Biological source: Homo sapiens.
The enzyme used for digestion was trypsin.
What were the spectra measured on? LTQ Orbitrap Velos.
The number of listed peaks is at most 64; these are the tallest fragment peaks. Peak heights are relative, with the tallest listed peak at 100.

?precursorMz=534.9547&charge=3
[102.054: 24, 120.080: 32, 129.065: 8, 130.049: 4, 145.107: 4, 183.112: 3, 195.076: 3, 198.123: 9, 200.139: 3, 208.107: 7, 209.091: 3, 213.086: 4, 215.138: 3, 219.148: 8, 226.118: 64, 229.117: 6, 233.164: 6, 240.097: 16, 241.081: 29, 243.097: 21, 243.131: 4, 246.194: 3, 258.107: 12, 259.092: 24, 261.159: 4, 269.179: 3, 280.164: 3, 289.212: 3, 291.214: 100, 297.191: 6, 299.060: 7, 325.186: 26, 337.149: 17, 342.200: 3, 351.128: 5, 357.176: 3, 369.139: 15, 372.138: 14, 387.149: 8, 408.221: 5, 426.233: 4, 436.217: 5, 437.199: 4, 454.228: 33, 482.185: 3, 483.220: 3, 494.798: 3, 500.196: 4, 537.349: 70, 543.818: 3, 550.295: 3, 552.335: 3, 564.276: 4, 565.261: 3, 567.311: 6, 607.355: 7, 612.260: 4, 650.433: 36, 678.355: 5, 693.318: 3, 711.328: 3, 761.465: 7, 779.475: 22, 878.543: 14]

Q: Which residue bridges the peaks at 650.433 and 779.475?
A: Delta = 129.042; match: glutamate (E) (residue mass 129.043).

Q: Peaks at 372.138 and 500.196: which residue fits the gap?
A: Gap of 128.058 observed, consistent with residue mass 128.059 for glutamine (Q).

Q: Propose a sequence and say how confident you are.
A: [Acetyl]-AEEQPQVELFVK[iTRAQ4plex] (very strong)

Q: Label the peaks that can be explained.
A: 102.054 -> Imm-E, 120.080 -> Imm-F, 198.123 -> internal-QP-CO, 215.138 -> internal-EL-CO, 226.118 -> internal-QP, 229.117 -> internal-VE, 233.164 -> internal-LF-CO, 240.097 -> internal-EQ-H2O, 241.081 -> internal-EE-H2O, 243.097 -> b2, 243.131 -> internal-EL, 258.107 -> internal-EQ, 259.092 -> internal-EE, 261.159 -> internal-LF, 269.179 -> y3 2+, 291.214 -> y1, 325.186 -> internal-PQV, 342.200 -> internal-VEL, 357.176 -> internal-QVE, 369.139 -> internal-EEQ-H2O, 372.138 -> b3, 387.149 -> internal-EEQ, 454.228 -> internal-PQVE, 482.185 -> b4-H2O, 483.220 -> internal-EQPQ, 494.798 -> y7-H2O 2+, 500.196 -> b4, 537.349 -> y3, 543.818 -> y8-NH3 2+, 552.335 -> y8 2+, 567.311 -> internal-PQVEL, 607.355 -> y9-H2O 2+, 650.433 -> y4, 761.465 -> y5-H2O, 779.475 -> y5, 878.543 -> y6

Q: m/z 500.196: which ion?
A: Ion b4 is the peak at m/z 500.196: the first 4 residues (AEEQ), charge 1+.

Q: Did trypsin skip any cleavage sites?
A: No missed cleavages.

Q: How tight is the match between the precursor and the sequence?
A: The m/z calculates to 534.9547, so the error is 0.0 ppm.